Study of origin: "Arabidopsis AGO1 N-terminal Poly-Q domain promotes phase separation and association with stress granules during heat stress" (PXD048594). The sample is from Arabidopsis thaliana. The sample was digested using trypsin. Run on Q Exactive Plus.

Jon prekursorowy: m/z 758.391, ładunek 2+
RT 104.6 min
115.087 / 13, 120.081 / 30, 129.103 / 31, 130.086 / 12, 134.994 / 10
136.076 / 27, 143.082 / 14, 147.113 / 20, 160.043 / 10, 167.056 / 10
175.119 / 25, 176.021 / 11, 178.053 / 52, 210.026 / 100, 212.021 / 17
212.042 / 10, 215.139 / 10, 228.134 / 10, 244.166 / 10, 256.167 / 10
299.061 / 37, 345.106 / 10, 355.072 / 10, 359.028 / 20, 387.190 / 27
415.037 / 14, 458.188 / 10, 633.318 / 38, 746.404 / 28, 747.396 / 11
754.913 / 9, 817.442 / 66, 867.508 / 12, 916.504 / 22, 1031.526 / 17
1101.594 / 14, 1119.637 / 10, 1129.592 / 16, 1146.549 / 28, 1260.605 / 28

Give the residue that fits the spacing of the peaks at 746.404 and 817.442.
The residue mass of alanine (A) is 71.037, which matches the gap of 71.038.

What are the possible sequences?
#1 AALNDDVAISELER (confidence 0.90)

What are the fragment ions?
{"115.09": "a2", "143.08": "b2", "175.12": "y1", "256.17": "b3", "345.11": "int(NDD)", "458.19": "int(LNDD)", "633.32": "y5", "746.40": "y6", "817.44": "y7", "916.50": "y8", "1031.53": "y9", "1146.55": "y10", "1260.61": "y11"}